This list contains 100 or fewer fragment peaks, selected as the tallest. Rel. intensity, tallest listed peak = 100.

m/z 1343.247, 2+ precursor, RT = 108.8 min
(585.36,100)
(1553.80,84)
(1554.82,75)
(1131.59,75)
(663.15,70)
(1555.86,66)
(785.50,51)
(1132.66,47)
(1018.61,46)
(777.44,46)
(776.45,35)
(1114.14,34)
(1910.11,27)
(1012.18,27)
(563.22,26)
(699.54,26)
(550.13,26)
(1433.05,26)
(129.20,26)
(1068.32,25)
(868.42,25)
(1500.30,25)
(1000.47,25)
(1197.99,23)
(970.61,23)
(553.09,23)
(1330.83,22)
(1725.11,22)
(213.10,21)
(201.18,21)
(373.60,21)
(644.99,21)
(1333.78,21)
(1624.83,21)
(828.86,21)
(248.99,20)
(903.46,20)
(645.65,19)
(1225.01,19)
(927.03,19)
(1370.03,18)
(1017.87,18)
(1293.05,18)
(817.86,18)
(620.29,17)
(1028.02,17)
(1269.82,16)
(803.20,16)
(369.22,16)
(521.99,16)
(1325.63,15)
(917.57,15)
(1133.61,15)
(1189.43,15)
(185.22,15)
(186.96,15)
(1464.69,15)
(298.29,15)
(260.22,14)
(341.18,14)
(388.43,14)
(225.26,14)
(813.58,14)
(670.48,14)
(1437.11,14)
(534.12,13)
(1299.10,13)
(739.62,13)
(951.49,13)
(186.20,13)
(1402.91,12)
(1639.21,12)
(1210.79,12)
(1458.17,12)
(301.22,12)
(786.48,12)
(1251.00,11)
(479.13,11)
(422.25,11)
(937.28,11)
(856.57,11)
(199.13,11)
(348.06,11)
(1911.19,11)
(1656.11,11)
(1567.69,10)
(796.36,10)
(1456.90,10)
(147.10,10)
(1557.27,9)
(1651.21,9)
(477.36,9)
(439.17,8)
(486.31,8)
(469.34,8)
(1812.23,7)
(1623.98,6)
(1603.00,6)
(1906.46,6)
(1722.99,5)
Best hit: ADEAYLIGKGLPPVQ(deam)AYLSIPDIIK
Match confidence: 90%
Next best: ADEAYLIGKGLPPVQAYLSIPDIIK as its M+1 isotope (5%)
A deamidated peptide is hard to tell from a heavier isotope of the unmodified one.
Modified residues: deamidation on Q15; Explained intensity: 40%; Cleavages seen: 15 of 24; Protein match: Pyruvate carboxylase (pc.L, A0A974D4L2); Order not shown by the fragments: A1-D2, E3-Y5, V14-Q15, Y17-L18, S19-I20, P21-I23
Labelled peaks under the best match:
mz,ion
129.20,y1-H2O
147.10,y1
186.96,b2
260.22,y2
369.22,b4-H2O
550.13,b5
585.36,y5
663.15,b6 or b13²⁺
776.45,b7
777.44,b15²⁺
785.50,y7
786.48,y7 iso1
927.03,y17²⁺
1000.47,b10-H2O
1012.18,y19²⁺
1018.61,b10
1131.59,b11
1132.66,y10
1133.61,y10 iso1
1325.63,b13
1553.80,b15
1624.83,b16
1725.11,y16
1910.11,y18
1911.19,y18 iso1

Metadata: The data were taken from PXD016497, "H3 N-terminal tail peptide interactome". Sample from Xenopus laevis. The sample: material: egg extract; extract: biotinylated H3.3 N-terminal tail peptide pull-down, streptavidin beads. Enzyme used for proteolysis: trypsin. Recorded with HCD fragmentation (instrument: Orbitrap Fusion). MS2 resolution: low (0.5 m/z tolerance).